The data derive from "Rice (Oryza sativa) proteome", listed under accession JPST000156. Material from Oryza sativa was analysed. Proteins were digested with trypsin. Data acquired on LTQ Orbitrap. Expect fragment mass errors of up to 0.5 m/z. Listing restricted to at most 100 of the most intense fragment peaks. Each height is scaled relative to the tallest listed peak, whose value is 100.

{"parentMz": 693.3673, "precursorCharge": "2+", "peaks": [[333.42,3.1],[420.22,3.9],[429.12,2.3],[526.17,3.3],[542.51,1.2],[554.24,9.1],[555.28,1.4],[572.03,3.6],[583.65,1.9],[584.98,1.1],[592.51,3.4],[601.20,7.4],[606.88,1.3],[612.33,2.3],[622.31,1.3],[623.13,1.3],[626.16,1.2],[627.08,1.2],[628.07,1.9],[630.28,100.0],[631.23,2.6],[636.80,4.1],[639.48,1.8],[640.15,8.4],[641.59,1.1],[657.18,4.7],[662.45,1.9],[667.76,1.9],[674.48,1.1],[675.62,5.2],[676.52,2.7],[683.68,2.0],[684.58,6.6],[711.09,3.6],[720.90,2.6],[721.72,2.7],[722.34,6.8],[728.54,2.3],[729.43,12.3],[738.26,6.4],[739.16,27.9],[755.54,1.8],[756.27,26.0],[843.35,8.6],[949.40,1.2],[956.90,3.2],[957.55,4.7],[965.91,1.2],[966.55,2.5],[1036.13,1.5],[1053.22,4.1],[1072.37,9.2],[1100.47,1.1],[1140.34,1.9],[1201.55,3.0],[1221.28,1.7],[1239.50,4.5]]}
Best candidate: LAEDNNVPLSSVK
Probability correct: 99%
Elemental formula: C59H100N16O22
Error: +0.2 ppm
Matched intensity: 72%
Cleavages seen: 9 of 12
Residues whose order the peaks leave open: P8-L9, S10-V12
Assignments:
420.22  y4
429.12  b4
526.17  b5-17
601.20  y11^2+
612.33  y6-18
630.28  y6
631.23  y6 iso1
636.80  y12^2+
640.15  b6-17
657.18  b6
729.43  y7
738.26  b7-18
739.16  b7-17
756.27  b7
843.35  y8
957.55  y9
966.55  b9
1072.37  y10
1201.55  y11
1239.50  b12